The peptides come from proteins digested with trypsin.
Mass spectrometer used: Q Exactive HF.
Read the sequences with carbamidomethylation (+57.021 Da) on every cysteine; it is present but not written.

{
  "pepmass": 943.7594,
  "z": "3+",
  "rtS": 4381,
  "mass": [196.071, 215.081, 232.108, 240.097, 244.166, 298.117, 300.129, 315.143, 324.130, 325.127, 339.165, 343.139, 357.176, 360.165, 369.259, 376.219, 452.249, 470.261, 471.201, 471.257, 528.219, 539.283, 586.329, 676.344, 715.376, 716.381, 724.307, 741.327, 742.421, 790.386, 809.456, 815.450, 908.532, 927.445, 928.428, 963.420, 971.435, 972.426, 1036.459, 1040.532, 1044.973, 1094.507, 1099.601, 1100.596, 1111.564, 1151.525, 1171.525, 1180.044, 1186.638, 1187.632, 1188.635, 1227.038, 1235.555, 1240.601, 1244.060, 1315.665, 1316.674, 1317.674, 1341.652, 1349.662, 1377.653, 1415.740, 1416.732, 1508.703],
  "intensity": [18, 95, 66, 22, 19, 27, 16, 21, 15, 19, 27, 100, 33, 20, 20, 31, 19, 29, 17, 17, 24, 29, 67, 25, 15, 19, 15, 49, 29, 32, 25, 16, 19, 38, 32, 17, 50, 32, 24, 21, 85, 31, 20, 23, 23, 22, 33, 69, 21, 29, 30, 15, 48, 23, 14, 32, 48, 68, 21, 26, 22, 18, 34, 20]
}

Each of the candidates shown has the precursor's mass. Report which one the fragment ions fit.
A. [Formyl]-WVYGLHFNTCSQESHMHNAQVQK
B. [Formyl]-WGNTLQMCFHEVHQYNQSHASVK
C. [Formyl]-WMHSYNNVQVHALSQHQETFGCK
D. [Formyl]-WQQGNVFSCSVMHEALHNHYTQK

Candidate D. b and y ions matched: 1 for A, 1 for B, 3 for C and 21 for D.

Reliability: probable
Matched peaks:
- 215.081: b(1)
- 300.129: QGN internal
- 315.143: a(2)
- 325.127: b(2)-H2O
- 343.139: b(2)
- 376.219: y(3)
- 471.201: b(3)
- 528.219: b(4)
- 539.283: y(4)
- 676.344: y(5)
- 724.307: b(6)-NH3
- 741.327: b(6)
- 790.386: y(6)
- 927.445: y(7)
- 971.435: y(16)++
- 1036.459: y(17)-NH3++
- 1040.532: y(8)
- 1044.973: y(17)++
- 1094.507: y(18)++
- 1111.564: y(9)
- 1151.525: y(19)++
- 1171.525: y(20)-NH3++
- 1180.044: y(20)++
- 1235.555: y(21)-NH3++
- 1240.601: y(10)
- 1244.060: y(21)++
- 1377.653: y(11)
- 1508.703: y(12)